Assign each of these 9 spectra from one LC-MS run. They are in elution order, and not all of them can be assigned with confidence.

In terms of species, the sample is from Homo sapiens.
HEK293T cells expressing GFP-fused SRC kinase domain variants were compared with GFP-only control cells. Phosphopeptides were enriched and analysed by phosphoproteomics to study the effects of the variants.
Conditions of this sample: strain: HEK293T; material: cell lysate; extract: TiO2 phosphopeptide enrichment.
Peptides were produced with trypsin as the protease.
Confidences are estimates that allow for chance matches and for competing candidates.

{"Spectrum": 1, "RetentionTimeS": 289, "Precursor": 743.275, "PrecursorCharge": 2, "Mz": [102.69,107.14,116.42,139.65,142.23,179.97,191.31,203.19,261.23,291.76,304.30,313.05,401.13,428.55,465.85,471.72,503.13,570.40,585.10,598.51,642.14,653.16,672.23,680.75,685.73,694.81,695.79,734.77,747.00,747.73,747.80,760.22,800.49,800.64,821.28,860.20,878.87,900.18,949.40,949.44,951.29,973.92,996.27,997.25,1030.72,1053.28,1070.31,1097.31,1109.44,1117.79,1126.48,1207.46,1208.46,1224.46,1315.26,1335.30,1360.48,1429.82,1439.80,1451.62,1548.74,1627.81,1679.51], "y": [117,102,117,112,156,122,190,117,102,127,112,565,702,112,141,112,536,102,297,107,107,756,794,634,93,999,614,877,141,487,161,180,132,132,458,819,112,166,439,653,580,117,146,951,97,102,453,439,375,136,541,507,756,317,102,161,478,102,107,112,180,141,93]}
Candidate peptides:
  C[Carbamidomethyl]TDC[Carbamidomethyl]DY[Phospho]TTNKK	0.90
Molecular formula: C55H89N16O26PS2
Bonds covered: 4 of 10
Observed mass: 1484.535 Da
Interpreted peaks: y7 at 949.40 | y8 at 1109.44 | y9 at 1224.46 | b8 at 1097.31 | y9-NH3 at 1207.46 | precursor-NH3++ at 734.77 | y9-NH3 iso1 at 1208.46

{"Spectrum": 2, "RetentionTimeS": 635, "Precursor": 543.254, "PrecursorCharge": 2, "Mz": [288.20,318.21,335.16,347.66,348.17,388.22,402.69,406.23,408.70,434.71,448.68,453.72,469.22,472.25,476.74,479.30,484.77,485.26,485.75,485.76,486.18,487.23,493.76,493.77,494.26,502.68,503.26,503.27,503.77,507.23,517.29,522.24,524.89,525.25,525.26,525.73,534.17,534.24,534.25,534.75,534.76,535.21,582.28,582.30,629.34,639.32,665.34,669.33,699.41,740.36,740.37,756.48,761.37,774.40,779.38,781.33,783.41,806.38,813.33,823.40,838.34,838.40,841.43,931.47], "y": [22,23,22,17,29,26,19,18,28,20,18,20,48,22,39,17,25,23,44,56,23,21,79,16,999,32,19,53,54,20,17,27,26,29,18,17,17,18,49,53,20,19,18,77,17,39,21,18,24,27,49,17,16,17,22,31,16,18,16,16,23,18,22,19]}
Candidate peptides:
  GREGS[Phospho]LTGTK	0.85
  GREGSLT[Phospho]GTK	0.10
The site of the modification is ambiguous.
Molecular formula: C40H73N14O19P
Bonds covered: 3 of 9
Species: Homo sapiens
Observed mass: 1084.493 Da
Interpreted peaks, assuming the first: y4 at 406.23 | b7 at 781.33 | b8 at 838.34 | y4-H2O at 388.22 | y8-H3PO4 at 774.40 | b5-H3PO4 at 469.22 | b6-H3PO4 at 582.30 | b8-H3PO4 at 740.37 | b9-H3PO4 at 841.43 | precursor-H3PO4++ at 494.26 | precursor-H2O++ at 534.25 | precursor-NH3++ at 534.75

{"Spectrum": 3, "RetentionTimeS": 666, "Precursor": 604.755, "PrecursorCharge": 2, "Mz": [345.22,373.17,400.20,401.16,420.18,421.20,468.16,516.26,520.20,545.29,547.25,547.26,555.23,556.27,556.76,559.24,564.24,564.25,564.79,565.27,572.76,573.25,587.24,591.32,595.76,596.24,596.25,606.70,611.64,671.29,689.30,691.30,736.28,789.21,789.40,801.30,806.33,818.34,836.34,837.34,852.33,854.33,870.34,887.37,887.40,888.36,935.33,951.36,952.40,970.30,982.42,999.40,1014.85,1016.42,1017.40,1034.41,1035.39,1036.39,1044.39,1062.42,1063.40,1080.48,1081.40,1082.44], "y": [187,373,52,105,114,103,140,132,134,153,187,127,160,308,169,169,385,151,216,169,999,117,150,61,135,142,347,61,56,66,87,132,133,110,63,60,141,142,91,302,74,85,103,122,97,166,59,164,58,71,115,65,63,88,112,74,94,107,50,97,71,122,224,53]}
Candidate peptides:
  KEDM[Oxidation]T[Phospho]YAVR	0.75
  KEDM[Oxidation]TY[Phospho]AVR	0.25
The site of the modification is ambiguous.
Species: Homo sapiens
Observed mass: 1207.495 Da
Interpreted peaks, assuming the first: y3 at 345.22 | y5 at 689.30 | y6 at 836.34 | y7 at 951.36 | b3 at 373.17 | b4 at 520.20 | b7 at 935.33 | b7++ at 468.16 | b8 at 1034.41 | y5-H3PO4 at 591.32 | y5-H2O at 671.29 | y6-H2O at 818.34 | y8-H3PO4 at 982.42 | y8-NH3 at 1063.40 | b7-H3PO4 at 837.34 | precursor-CH4SO++ at 572.76 | precursor-H2O++ at 595.76 | precursor-NH3++ at 596.24

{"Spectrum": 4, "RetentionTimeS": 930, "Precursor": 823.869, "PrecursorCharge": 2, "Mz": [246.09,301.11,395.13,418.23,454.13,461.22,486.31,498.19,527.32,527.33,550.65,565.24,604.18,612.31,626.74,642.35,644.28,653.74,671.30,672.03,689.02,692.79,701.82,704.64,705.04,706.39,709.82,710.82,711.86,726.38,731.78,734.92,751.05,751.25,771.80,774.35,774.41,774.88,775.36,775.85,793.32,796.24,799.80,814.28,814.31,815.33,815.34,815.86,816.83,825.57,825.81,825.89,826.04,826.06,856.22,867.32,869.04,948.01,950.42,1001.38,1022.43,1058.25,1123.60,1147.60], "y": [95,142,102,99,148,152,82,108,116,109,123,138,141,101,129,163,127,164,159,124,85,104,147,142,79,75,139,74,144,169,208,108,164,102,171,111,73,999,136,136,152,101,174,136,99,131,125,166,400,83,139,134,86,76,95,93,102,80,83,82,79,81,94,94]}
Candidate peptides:
  IDGKLDS[Phospho]PS[Phospho]RSPSK	0.30
  IDGKLDS[Phospho]PSRS[Phospho]PSK	0.25
  IDGKLDSPS[Phospho]RS[Phospho]PSK	0.15
  IDGKLDS[Phospho]PSRSPS[Phospho]K	0.10
  another sequence or form	0.20
The site of the modification is ambiguous.
Observed mass: 1645.723 Da
Interpreted peaks, assuming the first: y4 at 418.23 | y12++ at 709.82 | b5 at 527.32 | b6 at 642.35 | y9-H3PO4 at 1022.43 | b13-H3PO4++ at 701.82 | precursor-H3PO4++ at 774.88 | precursor-NH3++ at 815.34

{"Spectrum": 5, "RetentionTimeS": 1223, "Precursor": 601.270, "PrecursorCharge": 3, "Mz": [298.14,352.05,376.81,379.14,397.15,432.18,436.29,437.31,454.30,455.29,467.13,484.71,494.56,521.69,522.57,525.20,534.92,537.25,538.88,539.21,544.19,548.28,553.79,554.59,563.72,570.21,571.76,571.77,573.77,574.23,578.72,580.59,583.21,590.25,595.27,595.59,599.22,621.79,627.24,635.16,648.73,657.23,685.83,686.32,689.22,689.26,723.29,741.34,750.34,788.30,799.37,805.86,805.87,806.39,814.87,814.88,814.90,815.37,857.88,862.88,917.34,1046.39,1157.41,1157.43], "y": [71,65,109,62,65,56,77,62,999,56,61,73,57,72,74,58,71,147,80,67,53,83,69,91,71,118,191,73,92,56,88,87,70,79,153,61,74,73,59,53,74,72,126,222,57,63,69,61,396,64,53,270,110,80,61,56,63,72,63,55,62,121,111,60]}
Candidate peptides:
  SSQEEVRSY[Phospho]SDPPLK	0.85
  another sequence or form	0.15
Molecular formula: C73H117N20O31P
Bonds covered: 6 of 14
Species: Homo sapiens
Observed mass: 1800.788 Da
Interpreted peaks: y4 at 454.30 | y9++ at 571.76 | y11++ at 685.83 | y12++ at 750.34 | y14++ at 857.88 | b4 at 432.18 | b12++ at 723.29 | y4-H2O at 436.29 | y8-H2O++ at 484.71 | y12-H2O++ at 741.34 | y13-NH3++ at 805.86 | b5-NH3 at 544.19 | b7-NH3 at 799.37 | precursor-H2O+++ at 595.27 | precursor-NH3+++ at 595.59

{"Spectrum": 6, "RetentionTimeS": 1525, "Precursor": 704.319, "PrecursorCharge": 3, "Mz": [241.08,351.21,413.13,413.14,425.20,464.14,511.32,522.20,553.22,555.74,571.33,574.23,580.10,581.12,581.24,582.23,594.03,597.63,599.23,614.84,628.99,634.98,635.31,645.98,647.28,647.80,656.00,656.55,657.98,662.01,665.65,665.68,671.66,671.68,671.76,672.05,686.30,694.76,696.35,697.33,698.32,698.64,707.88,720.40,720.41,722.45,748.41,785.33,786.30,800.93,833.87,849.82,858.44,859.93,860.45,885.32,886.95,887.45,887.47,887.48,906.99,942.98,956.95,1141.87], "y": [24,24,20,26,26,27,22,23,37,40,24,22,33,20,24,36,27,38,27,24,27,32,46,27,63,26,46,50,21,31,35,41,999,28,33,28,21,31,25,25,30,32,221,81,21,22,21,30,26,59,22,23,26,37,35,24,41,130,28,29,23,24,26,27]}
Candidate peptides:
  [Acetyl]-S[Phospho]EGDSVGESVHGKPSVVYR	0.90
Molecular formula: C86H136N25O35P
Bonds covered: 7 of 18
Species: Homo sapiens
Observed mass: 2109.935 Da
Interpreted peaks: y6 at 720.40 | y10++ at 571.33 | y11++ at 614.84 | y13++ at 707.88 | y15++ at 800.93 | y16++ at 858.44 | y17++ at 886.95 | y14-H2O++ at 748.41 | b2-H3PO4 at 241.08 | b4-H3PO4 at 413.13 | b6-H3PO4 at 599.23 | b13-H3PO4++ at 647.28 | precursor-H3PO4+++ at 671.66 | precursor-H2O+++ at 698.32 | precursor-NH3+++ at 698.64

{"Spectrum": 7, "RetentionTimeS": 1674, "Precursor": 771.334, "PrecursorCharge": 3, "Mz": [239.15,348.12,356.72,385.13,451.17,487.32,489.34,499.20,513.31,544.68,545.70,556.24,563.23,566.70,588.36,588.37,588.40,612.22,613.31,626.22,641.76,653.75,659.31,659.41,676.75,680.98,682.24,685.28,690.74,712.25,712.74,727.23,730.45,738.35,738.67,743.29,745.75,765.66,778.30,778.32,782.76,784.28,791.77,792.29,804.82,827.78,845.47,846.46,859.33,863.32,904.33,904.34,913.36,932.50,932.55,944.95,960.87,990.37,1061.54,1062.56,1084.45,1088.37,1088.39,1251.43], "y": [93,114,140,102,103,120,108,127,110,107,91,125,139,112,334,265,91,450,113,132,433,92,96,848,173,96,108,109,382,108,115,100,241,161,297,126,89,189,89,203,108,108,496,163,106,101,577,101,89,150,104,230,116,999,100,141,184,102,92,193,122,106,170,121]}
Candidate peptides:
  TGSTS[Phospho]SKEDDYESDAATIVQK	0.20
  T[Phospho]GSTSSKEDDYESDAATIVQK	0.20
  TGSTSS[Phospho]KEDDYESDAATIVQK	0.20
  TGS[Phospho]TSSKEDDYESDAATIVQK	0.15
  another sequence or form	0.25
The site of the modification is ambiguous.
Observed mass: 2310.980 Da
Interpreted peaks, assuming the first: y4 at 487.32 | y5 at 588.37 | y6 at 659.41 | y7 at 730.45 | y8 at 845.47 | y9 at 932.50 | y10 at 1061.54 | b10 at 1088.39 | b10++ at 544.68 | b11 at 1251.43 | b11++ at 626.22 | b12++ at 690.74 | b14++ at 791.77 | y7-H2O++ at 356.72 | b7-NH3 at 712.25 | b12-H3PO4++ at 641.76 | b12-NH3++ at 682.24 | b13-H3PO4++ at 685.28 | b14-H2O++ at 782.76 | b15-H3PO4++ at 778.30 | b17-H2O++ at 904.33 | b18-H2O++ at 960.87 | precursor-H3PO4+++ at 738.67 | precursor-NH3+++ at 765.66

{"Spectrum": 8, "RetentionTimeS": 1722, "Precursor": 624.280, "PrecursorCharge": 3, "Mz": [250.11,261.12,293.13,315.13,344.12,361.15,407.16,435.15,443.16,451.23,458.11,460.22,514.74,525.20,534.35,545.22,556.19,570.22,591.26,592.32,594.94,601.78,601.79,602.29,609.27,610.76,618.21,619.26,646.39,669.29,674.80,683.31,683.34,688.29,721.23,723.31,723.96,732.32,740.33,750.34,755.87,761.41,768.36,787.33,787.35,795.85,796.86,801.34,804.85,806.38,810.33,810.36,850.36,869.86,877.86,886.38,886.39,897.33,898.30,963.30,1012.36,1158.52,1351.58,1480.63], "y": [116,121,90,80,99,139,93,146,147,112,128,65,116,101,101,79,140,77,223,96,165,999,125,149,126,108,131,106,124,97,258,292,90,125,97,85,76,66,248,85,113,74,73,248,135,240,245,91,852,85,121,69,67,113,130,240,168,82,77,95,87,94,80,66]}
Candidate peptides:
  VYENYPTY[Phospho]DLTERK	0.90
  VYENYPT[Phospho]YDLTERK	0.05
The site of the modification is ambiguous.
Molecular formula: C81H120N19O30P
Bonds covered: 7 of 13
Species: Homo sapiens
Observed mass: 1869.818 Da
Interpreted peaks, assuming the first: y5 at 646.39 | y6 at 761.41 | y9++ at 601.78 | y10++ at 683.31 | y11++ at 740.33 | y12++ at 804.85 | y13++ at 886.38 | y13+++ at 591.26 | b5 at 669.29 | y10-NH3++ at 674.80 | y12-H2O++ at 795.85 | y13-NH3++ at 877.86 | b7-NH3 at 850.36 | YEN internal at 407.16 | YENY internal at 570.22

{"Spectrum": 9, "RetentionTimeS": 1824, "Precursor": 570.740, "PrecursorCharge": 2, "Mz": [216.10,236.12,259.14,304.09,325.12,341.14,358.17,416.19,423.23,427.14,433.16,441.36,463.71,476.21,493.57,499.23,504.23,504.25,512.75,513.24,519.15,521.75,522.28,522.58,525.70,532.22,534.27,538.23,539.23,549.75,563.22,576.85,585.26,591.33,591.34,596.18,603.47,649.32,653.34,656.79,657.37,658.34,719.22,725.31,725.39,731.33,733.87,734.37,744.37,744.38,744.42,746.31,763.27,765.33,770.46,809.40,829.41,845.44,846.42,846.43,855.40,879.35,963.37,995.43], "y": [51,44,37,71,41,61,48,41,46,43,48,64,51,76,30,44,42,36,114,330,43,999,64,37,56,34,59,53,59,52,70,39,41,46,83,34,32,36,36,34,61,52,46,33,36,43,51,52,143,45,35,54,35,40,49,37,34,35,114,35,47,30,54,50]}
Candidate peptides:
  SQT[Phospho]SSFFTR	0.70
  S[Phospho]QTSSFFTR	0.20
The site of the modification is ambiguous.
Species: Homo sapiens
Observed mass: 1139.465 Da
Interpreted peaks, assuming the first: y3 at 423.23 | y6 at 744.37 | b2 at 216.10 | y2-NH3 at 259.14 | precursor-H3PO4++ at 521.75